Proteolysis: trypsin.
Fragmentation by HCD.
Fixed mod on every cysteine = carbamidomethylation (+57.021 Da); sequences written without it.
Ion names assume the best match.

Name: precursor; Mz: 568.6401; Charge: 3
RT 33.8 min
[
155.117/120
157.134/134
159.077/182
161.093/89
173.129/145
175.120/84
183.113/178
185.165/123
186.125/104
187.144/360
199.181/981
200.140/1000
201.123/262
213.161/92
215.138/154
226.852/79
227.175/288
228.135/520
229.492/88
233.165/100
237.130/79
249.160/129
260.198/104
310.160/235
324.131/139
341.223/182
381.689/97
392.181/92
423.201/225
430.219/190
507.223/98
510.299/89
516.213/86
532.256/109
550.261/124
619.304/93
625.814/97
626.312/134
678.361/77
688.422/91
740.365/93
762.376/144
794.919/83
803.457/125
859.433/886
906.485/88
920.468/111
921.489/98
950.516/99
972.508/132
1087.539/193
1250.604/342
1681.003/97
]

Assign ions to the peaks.
199.18: a2, 227.18: b2, 341.22: b3, 381.69: y6++, 392.18: int(IYD), 430.22: y7++, 510.30: y4, 550.26: int(PHDSL), 625.81: y10++, 626.31: y10++ isotope, 762.38: y6, 859.43: y7, 972.51: y8, 1087.54: y9, 1250.60: y10

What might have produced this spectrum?
LLNIYDIPHDSLYK
Estimated probability: 99%

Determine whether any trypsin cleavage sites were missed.
It has none.